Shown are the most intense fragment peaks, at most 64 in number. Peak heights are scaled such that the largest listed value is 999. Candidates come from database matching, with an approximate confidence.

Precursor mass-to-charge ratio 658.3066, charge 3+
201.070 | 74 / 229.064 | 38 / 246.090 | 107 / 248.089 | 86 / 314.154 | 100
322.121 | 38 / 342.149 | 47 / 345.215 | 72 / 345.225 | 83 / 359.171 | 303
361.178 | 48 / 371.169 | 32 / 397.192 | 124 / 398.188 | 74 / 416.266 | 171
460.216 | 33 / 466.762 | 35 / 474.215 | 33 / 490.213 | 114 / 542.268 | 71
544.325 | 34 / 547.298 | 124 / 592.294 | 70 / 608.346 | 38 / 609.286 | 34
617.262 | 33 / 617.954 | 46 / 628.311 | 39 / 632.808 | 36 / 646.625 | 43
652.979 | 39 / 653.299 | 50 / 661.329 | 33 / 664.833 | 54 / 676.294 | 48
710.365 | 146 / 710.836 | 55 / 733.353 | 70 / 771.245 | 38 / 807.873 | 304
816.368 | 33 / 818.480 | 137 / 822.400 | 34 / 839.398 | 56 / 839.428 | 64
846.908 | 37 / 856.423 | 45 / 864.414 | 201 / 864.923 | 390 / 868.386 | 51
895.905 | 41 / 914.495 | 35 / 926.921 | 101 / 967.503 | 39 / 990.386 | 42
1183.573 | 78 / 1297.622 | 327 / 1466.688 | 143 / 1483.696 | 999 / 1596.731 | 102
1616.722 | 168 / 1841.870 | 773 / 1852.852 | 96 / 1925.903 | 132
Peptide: MNLMWNTDKEYMAGLR
Confidence: 99%
Molecular formula: C85H133N23O25S3; Calculated monoisotopic mass: 1971.9005 Da; Share of listed intensity explained: 66%; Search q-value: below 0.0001; From protein: Multicopper oxidase, type 3 (Fjoh_3078, A5FFC4); Species: Flavobacterium johnsoniae
Explained peaks: 345.225 y(3), 416.266 y(4), 547.298 y(5), 710.365 y(6), 839.398 y(7), 967.503 y(8), 1183.573 y(10), 592.294 y(10)^2+, 1297.622 y(11), 1483.696 y(12), 807.873 y(13)^2+, 864.414 y(14)^2+, 1841.870 y(15), 246.090 b(2), 359.171 b(3), 490.213 b(4), 676.294 b(5), 1466.688 y(12)-17, 733.353 y(12)-18^2+, 1596.731 y(13)-18, 229.064 b(2)-17, 342.149 b(3)-17, 864.923 y(14)^2+ iso1

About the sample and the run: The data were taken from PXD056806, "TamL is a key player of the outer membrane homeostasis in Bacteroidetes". The sample was sourced from Flavobacterium johnsoniae. Digestion was done with trypsin. Note that the instrument was timsTOF Pro.